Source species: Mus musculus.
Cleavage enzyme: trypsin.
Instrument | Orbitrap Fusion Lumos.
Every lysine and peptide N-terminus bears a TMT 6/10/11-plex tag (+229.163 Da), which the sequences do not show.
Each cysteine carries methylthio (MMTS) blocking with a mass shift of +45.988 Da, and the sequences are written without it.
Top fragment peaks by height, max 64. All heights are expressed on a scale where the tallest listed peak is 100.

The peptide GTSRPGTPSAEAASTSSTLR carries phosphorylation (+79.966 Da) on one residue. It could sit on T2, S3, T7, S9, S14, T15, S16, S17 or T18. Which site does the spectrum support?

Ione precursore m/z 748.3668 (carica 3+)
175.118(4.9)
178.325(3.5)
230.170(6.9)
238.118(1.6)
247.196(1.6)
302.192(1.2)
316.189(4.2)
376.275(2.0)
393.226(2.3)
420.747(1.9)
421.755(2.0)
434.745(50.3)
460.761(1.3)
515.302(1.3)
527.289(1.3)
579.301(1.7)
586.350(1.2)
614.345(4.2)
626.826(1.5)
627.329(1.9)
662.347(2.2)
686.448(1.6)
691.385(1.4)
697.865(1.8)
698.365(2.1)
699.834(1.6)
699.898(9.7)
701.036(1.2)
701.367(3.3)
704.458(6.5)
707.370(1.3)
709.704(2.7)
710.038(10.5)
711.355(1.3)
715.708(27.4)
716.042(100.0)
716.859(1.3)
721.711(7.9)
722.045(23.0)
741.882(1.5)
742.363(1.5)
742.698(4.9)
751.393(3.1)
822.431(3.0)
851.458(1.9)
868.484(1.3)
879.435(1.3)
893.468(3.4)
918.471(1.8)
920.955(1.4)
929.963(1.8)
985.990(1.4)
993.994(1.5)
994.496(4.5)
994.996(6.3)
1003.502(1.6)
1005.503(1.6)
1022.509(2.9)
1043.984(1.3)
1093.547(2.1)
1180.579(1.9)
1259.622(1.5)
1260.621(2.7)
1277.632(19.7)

Judged by y12 at 1180.579 and y13 at 1277.632, the fit is to T7 and not to S9. The assignment to T7 agrees with b4++ at 316.189 and b6++ at 393.226, while the assignment to S3 does not. Localization to T7 is in line with b4++ at 316.189 and b6++ at 393.226; localization to T2 is not. The modification is on T7: GTSRPGT[Phospho]PSAEAASTSSTLR.

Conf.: 0.99
Peak labels:
y1	175.12
y7	751.39
y8	822.43
y9	893.47
y10	1022.51
y11	1093.55
y12	1180.58
y13	1277.63
b4++	316.19
b6++	393.23
y13-H2O	1259.62
y18-H3PO4++	879.44
y19-H3PO4++	929.96
b4-NH3	614.35
b7-H3PO4	868.48
b7-H3PO4++	434.75
b11-H3PO4++	626.83
b12-H3PO4++	662.35
b13-H3PO4++	697.87
p-H3PO4+++	715.71
p-H2O+++	742.36
p-NH3+++	742.70
tag ion	230.17
b11-H3PO4++ iso1	627.33
b13-H3PO4++ iso1	698.37